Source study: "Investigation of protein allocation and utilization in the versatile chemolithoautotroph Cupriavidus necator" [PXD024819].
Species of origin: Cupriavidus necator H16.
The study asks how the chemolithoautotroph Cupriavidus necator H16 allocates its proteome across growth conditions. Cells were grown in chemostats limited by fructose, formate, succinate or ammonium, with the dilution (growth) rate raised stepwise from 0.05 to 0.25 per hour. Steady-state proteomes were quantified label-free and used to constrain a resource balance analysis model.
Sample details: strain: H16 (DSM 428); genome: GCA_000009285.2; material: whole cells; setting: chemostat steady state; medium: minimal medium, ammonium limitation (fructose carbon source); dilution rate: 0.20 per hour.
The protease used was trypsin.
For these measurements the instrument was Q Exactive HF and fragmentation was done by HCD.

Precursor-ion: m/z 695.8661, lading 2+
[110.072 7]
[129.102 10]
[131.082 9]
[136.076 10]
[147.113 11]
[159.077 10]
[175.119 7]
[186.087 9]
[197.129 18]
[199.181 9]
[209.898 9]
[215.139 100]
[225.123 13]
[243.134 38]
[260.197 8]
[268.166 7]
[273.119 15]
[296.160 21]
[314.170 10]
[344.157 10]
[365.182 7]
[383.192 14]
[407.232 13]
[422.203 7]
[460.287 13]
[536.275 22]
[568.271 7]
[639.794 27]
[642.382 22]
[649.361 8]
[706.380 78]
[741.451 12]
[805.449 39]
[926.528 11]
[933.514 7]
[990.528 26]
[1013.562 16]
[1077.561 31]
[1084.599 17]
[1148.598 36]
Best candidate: EIASGQVGIEM(+15.99)LK
Reliability: very high
Alternatives: none
Modifications: oxidation on M11
Elemental formula: C59H103N15O21S
Theoretical neutral mass: 1389.7174 Da
Backbone bonds with an ion: 11 of 12
Protein: DNA-directed RNA polymerase subunit omega (rpoZ, Q0KD22)
Location: 51-63
Order taken from the database: E1-I2
Assignments: 147.113: y1, 260.197: y2, 407.232: y3, 536.275: y4, 649.361: y5, 706.380: y6, 805.449: y7, 933.514: y8, 990.528: y9, 1077.561: y10, 1148.598: y11, 243.134: b2, 314.170: b3, 129.102: y1-H2O, 642.382: y6-CH4SO, 741.451: y7-CH4SO, 926.528: y9-CH4SO, 1013.562: y10-CH4SO, 1084.599: y11-CH4SO, 225.123: b2-H2O, 296.160: b3-H2O, 383.192: b4-H2O, 568.271: b6-H2O, 215.139: a2, 131.082: AS-CO internal, 159.077: AS internal, 186.087: GQ internal, 273.119: SGQ internal, 344.157: ASGQ internal